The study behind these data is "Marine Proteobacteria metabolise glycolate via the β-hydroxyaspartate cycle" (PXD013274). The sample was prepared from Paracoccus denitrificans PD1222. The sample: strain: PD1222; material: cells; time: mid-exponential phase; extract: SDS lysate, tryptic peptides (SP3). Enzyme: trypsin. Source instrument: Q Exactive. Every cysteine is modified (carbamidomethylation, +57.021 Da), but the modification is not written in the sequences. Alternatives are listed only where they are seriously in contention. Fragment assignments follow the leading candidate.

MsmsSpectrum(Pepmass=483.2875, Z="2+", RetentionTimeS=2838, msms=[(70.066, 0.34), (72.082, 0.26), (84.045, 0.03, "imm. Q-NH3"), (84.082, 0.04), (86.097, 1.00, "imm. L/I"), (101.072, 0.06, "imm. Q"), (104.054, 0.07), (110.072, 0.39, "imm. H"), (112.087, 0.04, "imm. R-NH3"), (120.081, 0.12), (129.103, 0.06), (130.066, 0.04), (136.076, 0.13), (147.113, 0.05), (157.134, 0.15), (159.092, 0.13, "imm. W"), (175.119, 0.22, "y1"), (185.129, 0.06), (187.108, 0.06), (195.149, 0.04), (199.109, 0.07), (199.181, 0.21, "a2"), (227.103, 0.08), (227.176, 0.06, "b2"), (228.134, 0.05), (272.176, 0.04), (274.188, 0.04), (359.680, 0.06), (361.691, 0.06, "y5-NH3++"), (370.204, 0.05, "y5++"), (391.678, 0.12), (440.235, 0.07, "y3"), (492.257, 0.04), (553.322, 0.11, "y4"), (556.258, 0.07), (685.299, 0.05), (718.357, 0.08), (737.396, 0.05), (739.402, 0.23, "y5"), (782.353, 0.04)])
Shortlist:
1) LIWLQHR - 95%
Error: -0.2 ppm
Explained intensity: 55%
Bond coverage: 4 of 6
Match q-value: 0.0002
Source protein: VacJ family lipoprotein (Pden_2035, A1B3N3)
Residues: 219-225
Taxon: Paracoccus denitrificans
Precursor neutral mass: 964.560 Da
Order taken from the database: Q5-H6